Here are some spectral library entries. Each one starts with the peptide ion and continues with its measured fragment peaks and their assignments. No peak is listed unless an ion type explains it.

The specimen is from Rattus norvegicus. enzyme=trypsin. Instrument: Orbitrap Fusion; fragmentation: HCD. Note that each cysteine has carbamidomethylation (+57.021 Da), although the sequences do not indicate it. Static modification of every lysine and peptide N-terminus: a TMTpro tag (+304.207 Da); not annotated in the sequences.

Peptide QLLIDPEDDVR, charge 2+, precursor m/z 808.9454
158.093 : 4 [y1-17]
175.119 : 26 [y1]
199.108 : 2 [internal PE-28]
227.103 : 3 [internal PE]
256.177 : 1 [y2-18]
257.161 : 5 [y2-17]
274.188 : 99 [y2]
305.215 : 4 [tag ion]
330.130 : 1 [internal DDV]
342.130 : 5 [internal DPE]
360.104 : 1 [internal EDD]
372.188 : 2 [y3-17]
389.215 : 17 [y3]
405.279 : 6 [a1]
433.274 : 24 [b1]
457.157 : 12 [internal DPED]
487.216 : 2 [y4-17]
504.242 : 7 [y4]
518.363 : 3 [a2]
546.358 : 15 [b2]
556.226 : 3 [internal PEDDV]
631.448 : 2 [a3]
659.443 : 13 [b3]
712.327 : 3 [y6-18]
713.310 : 4 [y6-17]
730.337 : 100 [y6]
772.526 : 4 [b4]
828.339 : 1 [y7-17]
845.365 : 1 [y7]
887.554 : 12 [b5]
1071.534 : 1 [y9]
1184.620 : 1 [y10]
Assignment confidence: confident, 99%

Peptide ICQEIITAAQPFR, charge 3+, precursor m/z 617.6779
120.081 : 100 [immonium F]
175.119 : 24 [y1]
271.140 : 11 [internal AAQ]
305.161 : 10 [y2-17]
305.215 : 42 [tag ion]
390.304 : 15 [a1]
402.214 : 28 [y3-17]
418.299 : 67 [b1]
419.241 : 20 [y3]
578.330 : 31 [b2]
689.375 : 18 [y6]
706.383 : 16 [b3]
790.421 : 26 [y7]
835.431 : 46 [b4]
903.506 : 21 [y8]
904.510 : 21 [y8 isotope]
Assignment confidence: confident, 99%

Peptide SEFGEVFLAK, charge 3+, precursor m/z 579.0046
120.081 : 100 [immonium F]
187.072 : 8 [internal GE]
233.165 : 7 [internal FL-28]
261.160 : 2 [internal FL]
305.215 : 14 [tag ion]
392.247 : 9 [b1]
451.321 : 42 [y1]
493.296 : 1 [a2]
503.279 : 1 [b2-18]
521.291 : 17 [b2]
522.358 : 37 [y2]
635.443 : 9 [y3]
640.363 : 2 [a3]
668.359 : 15 [b3]
725.380 : 21 [b4]
782.510 : 2 [y4]
826.427 : 12 [a5]
836.412 : 1 [b5-18]
854.422 : 60 [b5]
925.498 : 1 [a6]
926.499 : 1 [a6 isotope]
953.491 : 14 [b6]
Assignment confidence: confident, 99%

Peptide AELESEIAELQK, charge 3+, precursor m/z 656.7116
157.134 : 5 [internal IA-28]
173.092 : 3 [internal AE-28]
185.129 : 9 [internal IA]
199.072 : 27 [internal ES-18]
201.087 : 18 [internal AE]
215.140 : 10 [internal EL-28]
217.082 : 14 [internal ES]
242.150 : 9 [internal LQ]
243.134 : 4 [internal EL]
281.681 : 4 [y2-17^2]
305.215 : 25 [tag ion]
376.252 : 13 [b1]
451.321 : 100 [y1]
477.300 : 4 [a2]
505.295 : 54 [b2]
561.370 : 4 [y2-18]
562.353 : 20 [y2-17]
579.380 : 37 [y2]
618.380 : 41 [b3]
692.464 : 15 [y3]
719.426 : 3 [a4]
747.422 : 56 [b4]
816.443 : 36 [b5-18]
834.454 : 23 [b5]
892.542 : 5 [y5]
935.501 : 12 [a6]
945.489 : 17 [b6-18]
963.497 : 82 [b6]
1076.581 : 4 [b7]
Assignment confidence: confident, 99%

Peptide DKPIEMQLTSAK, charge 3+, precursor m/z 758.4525
260.107 : 6 [internal MQ]
305.215 : 68 [tag ion]
340.187 : 14 [internal PIE]
420.242 : 75 [b1]
426.776 : 20 [b2^2]
451.321 : 100 [y1]
475.303 : 7 [b3^2]
522.358 : 42 [y2]
531.845 : 20 [b4^2]
596.367 : 62 [b5^2]
599.287 : 7 [internal PIEMQ]
609.391 : 62 [y3]
661.887 : 36 [b6^2]
710.438 : 70 [y4]
725.916 : 45 [b7^2]
772.490 : 10 [internal KPIE]
782.457 : 7 [b8^2]
823.522 : 29 [y5]
852.544 : 21 [b2]
934.559 : 7 [y6-17]
951.583 : 10 [y6]
1082.623 : 8 [y7]
1191.723 : 10 [b5]
1211.669 : 8 [y8]
Assignment confidence: confident, 99%

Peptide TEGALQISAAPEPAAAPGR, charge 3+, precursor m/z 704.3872
141.103 : 5 [internal AP-28]
169.098 : 8 [internal AP]
175.119 : 7 [y1]
199.108 : 9 [internal PE-28]
227.103 : 12 [internal PE]
240.135 : 11 [internal AAP]
242.150 : 11 [internal LQ]
305.215 : 4 [tag ion]
311.172 : 15 [internal PAAA]
312.167 : 13 [y3-17]
320.183 : 7 [y7^2]
329.194 : 14 [y3]
383.204 : 3 [y4-17]
395.193 : 3 [internal APEP]
400.231 : 7 [y4]
406.263 : 8 [b1]
466.231 : 3 [internal PEPAA]
471.269 : 7 [y5]
535.306 : 6 [b2]
537.268 : 5 [internal PEPAAA]
542.306 : 6 [y6]
592.328 : 23 [b3]
622.332 : 3 [y7-17]
635.370 : 13 [a4]
639.359 : 48 [y7]
645.354 : 3 [b4-18]
663.365 : 100 [b4]
748.454 : 5 [a5]
768.402 : 3 [y8]
776.449 : 38 [b5]
865.454 : 53 [y9]
876.513 : 3 [a6]
904.508 : 26 [b6]
936.492 : 10 [y10]
1007.530 : 7 [y11]
1094.562 : 12 [y12]
1207.645 : 3 [y13]
Assignment confidence: confident, 99%